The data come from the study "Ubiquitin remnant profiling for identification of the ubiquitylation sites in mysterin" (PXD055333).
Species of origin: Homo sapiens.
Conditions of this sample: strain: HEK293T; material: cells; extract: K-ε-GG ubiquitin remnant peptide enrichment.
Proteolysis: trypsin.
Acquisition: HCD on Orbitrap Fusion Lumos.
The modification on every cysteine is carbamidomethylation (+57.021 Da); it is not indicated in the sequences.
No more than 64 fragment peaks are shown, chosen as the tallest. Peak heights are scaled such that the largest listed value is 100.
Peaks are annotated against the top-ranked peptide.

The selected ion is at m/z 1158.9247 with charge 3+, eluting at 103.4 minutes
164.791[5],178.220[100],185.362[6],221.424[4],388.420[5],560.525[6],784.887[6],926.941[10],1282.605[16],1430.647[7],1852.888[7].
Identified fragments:
1282.605	y11
926.941	y17 2+
1852.888	y17
ID: QEK[GG]ILEAVGLQDIAPSPAAFPNFEDSTLFGR (uncertain)